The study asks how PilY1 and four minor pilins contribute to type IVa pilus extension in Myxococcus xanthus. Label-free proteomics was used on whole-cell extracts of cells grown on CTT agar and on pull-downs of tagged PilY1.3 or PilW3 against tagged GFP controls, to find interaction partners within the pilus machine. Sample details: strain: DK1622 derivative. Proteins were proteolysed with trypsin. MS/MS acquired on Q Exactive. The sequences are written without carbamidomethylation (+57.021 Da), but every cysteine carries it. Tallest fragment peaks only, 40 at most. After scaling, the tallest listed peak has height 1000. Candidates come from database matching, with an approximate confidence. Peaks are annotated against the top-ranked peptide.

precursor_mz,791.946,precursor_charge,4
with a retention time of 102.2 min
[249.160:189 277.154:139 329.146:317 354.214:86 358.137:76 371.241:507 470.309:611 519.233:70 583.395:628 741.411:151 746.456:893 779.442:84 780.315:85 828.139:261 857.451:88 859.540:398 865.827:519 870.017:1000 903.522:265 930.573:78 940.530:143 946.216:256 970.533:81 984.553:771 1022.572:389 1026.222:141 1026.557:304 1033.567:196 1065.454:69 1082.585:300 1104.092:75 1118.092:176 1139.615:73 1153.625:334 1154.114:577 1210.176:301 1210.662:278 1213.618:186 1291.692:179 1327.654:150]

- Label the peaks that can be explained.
  249.160: internal-LY-28
277.154: internal-LY
329.146: b3
354.214: y3-17
358.137: internal-NDQ
371.241: y3
470.309: y4
583.395: y5
741.411: y20(3+)
746.456: y6
828.139: y22(3+)
859.540: y7
865.827: y23(3+)
870.017: y16(2+)
903.522: y24(3+)
930.573: y8
946.216: y25(3+)
984.553: y26(3+)
1022.572: y27(3+)
1033.567: y19(2+)
1082.585: b19(2+)
1118.092: b20(2+)
1153.625: b21(2+)
1210.176: b22(2+)
1291.692: b23(2+)

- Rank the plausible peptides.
  VNDQLLFLRPDDTRPVGLNAALYIVPVR (confidence 0.99)